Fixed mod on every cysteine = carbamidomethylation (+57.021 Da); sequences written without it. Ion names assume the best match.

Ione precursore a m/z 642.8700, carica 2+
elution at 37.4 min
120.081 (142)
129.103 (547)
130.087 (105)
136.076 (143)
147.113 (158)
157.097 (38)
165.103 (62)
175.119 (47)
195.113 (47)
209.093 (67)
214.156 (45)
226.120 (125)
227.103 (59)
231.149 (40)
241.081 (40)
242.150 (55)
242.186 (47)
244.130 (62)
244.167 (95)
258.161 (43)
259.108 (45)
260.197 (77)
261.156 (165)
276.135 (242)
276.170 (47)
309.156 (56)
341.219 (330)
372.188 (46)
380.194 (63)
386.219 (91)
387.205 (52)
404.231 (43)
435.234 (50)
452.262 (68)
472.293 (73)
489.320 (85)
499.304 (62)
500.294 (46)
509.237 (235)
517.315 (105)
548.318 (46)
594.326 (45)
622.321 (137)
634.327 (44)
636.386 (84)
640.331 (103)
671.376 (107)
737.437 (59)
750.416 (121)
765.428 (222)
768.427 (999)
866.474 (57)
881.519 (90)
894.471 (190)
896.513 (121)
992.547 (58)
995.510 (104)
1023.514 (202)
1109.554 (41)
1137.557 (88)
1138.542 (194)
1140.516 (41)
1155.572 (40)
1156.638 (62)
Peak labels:
| m/z | ion |
|---|---|
| 147.11 | y1 +K |
| 260.20 | y2 +L |
| 671.38 | y6 |
| 768.43 | y7 +P |
| 881.52 | y8 +I |
| 1156.64 | y10 +FQ |
| 276.17 | b2 +KF |
| 404.23 | b3 +Q |
| 517.32 | b4 +I |
| 896.51 | b8 |
| 129.10 | y1-H2O |
| 130.09 | y1-NH3 |
| 242.19 | y2-H2O |
| 750.42 | y7-H2O |
| 992.55 | y9-NH3 |
| 258.16 | b2-H2O |
| 386.22 | b3-H2O |
| 387.21 | b3-NH3 |
| 499.30 | b4-H2O |
| 500.29 | b4-NH3 |
| 489.32 | a4 |
| 309.16 | PPN internal |
| 380.19 | PPNA internal |
| 509.24 | PPNAE internal |
| 622.32 | PPNAEL internal |
| 120.08 | imm F |
Suggested sequence: KFQIPPNAELK, 0.99
Modified residues: none | Molecular formula: C60H97N15O16 | Calculated monoisotopic mass: 1283.7238 Da | Matched intensity: 51% | Backbone bonds with an ion: 8 of 10 | From protein: Peptidyl-prolyl cis-trans isomerase FKBP4 (FKBP4, Q02790) | Species: Homo sapiens | Neutral mass: 1283.725 Da | Order not fixed by the main ion series: P6-A8

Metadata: The biological material was derived from Homo sapiens. Acquired with HCD fragmentation.